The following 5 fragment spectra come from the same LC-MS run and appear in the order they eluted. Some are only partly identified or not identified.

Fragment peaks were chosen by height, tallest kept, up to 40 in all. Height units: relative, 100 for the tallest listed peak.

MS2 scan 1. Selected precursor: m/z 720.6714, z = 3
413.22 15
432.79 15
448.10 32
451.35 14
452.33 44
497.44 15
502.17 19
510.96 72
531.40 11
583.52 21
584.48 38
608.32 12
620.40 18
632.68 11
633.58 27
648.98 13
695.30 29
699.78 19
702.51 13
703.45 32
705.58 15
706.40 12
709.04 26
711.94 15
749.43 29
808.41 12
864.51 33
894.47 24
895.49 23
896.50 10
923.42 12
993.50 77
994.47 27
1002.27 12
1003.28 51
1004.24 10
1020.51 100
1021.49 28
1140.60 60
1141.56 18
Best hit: [+304.2071]-FPAEDEFPDLSSHNNH, probability 99%
Mods: a TMTpro tag on the N-terminus; Neutral mass: 2158.992 Da; Peptide ends: one end was not made by the enzyme; Stretches of unproven order: P2-A3, S12-N15
Fragment annotation:
452.33 → b1
497.44 → b6(2+)
510.96 → y9(2+)
531.40 → b2-H2O
584.48 → y10(2+)
608.32 → y5
620.40 → b3
648.98 → y11(2+)
695.30 → y6
749.43 → b4
808.41 → y7
864.51 → b5
923.42 → y8
993.50 → b6
994.47 → b6+i
1003.28 → b15(2+)
1020.51 → y9
1021.49 → y9+i
1140.60 → b7
1141.56 → b7+i

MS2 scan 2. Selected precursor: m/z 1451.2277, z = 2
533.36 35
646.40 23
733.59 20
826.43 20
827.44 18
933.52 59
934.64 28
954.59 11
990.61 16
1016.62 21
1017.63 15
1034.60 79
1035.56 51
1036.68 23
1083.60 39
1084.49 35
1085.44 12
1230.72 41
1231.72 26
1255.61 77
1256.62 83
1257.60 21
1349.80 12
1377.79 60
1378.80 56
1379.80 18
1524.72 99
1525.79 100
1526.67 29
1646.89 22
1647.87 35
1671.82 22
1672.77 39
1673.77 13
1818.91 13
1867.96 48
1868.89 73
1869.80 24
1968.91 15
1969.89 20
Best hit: [+304.2071]-LDLSAETPVFPGN[+0.9840]GDEQPLTENPR, probability 90%
Mods: a TMTpro tag on the N-terminus and deamidation on N13; Neutral mass: 2900.441 Da; Stretches of unproven order: L1-D2, A5-E6, P8-V9, P11-N13, G14-D15, P18-R24
Fragment annotation:
533.36 → b2
646.40 → b3
733.59 → b4
826.43 → y7
933.52 → b6
954.59 → y8
1016.62 → b7-H2O
1017.63 → b7-H2O+i
1034.60 → b7
1035.56 → b7+i
1083.60 → y9
1230.72 → b9
1231.72 → b9+i
1255.61 → y11
1349.80 → a10
1377.79 → b10
1378.80 → b10+i
1524.72 → y14
1525.79 → y14+i
1646.89 → b13
1671.82 → y15
1818.91 → b15
1867.96 → y17
1968.91 → y18
1969.89 → y18+i

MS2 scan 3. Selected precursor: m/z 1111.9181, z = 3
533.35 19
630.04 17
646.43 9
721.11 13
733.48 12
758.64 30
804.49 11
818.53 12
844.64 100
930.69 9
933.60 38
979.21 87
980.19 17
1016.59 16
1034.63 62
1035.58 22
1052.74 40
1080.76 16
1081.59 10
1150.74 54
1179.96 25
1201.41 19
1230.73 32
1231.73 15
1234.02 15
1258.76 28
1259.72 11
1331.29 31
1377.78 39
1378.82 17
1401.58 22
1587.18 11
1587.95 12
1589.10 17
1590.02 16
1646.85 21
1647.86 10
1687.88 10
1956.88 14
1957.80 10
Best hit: [+304.2071]-LDLSAETPVFPGN[+0.9840]GDEQPLTENPRK[+304.2071], probability 98%
Mods: a TMTpro tag on the N-terminus, deamidation on N13 and a TMTpro tag on K25; Neutral mass: 3332.732 Da; Stretches of unproven order: L1-D2, P8-V9, G12-N13, G14-D15, E16-Q17, P18-E21, N22-K25
Fragment annotation:
533.35 → b2
630.04 → y8(2+)
646.43 → b3
733.48 → b4
758.64 → y10(2+)
804.49 → b5
818.53 → y4
844.64 → y12(2+)
930.69 → y14(2+)
933.60 → b6
979.21 → y15(2+)
1016.59 → b7-H2O
1034.63 → b7
1035.58 → b7+i
1052.74 → y16(2+)
1150.74 → y18(2+)
1201.41 → y19(2+)
1230.73 → b9
1231.73 → b9+i
1258.76 → y8
1259.72 → y8+i
1377.78 → b10
1378.82 → b10+i
1401.58 → y23(2+)
1646.85 → b13
1647.86 → b13+i
1687.88 → y12
1956.88 → y15
1957.80 → y15+i

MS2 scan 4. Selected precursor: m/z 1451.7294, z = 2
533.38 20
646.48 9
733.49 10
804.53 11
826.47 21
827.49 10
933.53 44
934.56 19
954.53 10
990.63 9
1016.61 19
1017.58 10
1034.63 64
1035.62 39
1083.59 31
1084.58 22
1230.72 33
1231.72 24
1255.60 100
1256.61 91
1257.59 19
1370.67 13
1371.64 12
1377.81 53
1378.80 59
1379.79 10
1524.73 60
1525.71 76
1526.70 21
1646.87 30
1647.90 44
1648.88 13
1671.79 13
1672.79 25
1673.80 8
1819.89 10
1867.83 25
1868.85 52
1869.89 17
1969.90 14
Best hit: [+304.2071]-LDLSAETPVFPGN[+0.9840]GDEQPLTENPR with an M+1 precursor, probability 90%
Mods: a TMTpro tag on the N-terminus and deamidation on N13; Neutral mass: 2901.444 Da (M+1 peak); Stretches of unproven order: L1-D2, P8-V9, P11-G12, G14-D15, P18-R24
Fragment annotation:
533.38 → b2
646.48 → b3
733.49 → b4
804.53 → b5
826.47 → y7
827.49 → y7+i
933.53 → b6
934.56 → b6+i
954.53 → y8
1016.61 → b7-H2O
1017.58 → b7-H2O+i
1034.63 → b7
1035.62 → b7+i
1083.59 → y9
1084.58 → y9+i
1230.72 → b9
1231.72 → b9+i
1255.60 → y11
1256.61 → y11+i
1370.67 → y12
1371.64 → y12+i
1377.81 → b10
1524.73 → y14
1646.87 → b13
1671.79 → y15
1867.83 → y17

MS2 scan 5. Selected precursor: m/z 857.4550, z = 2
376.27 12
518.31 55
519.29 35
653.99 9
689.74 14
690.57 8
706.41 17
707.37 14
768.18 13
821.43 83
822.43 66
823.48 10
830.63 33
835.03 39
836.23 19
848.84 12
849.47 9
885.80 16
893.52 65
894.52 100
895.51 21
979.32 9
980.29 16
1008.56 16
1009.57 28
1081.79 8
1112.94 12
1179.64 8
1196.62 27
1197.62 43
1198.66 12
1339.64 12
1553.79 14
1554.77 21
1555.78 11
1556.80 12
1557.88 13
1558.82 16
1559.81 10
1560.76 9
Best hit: [+304.2071]-AC[+57.0215]GLN[+0.9840]FIDLMVR, probability 70%
Neutral mass: 1712.895 Da
Fragment annotation:
376.27 → b1
518.31 → y4
706.41 → b4
821.43 → b5
893.52 → y7
1008.56 → y8
1179.64 → b8-NH3
1196.62 → b8

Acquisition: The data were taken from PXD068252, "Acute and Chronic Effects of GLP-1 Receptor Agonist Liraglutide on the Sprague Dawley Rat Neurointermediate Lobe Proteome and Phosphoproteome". This sample is of Rattus norvegicus origin. Recorded for this sample: material: neurointermediate lobe of pituitary; strain: Sprague Dawley; fraction: 12. Proteolysis: trypsin. Setup: Orbitrap Fusion Lumos, CID. Fragment masses are of low resolution, good to about 0.5 m/z.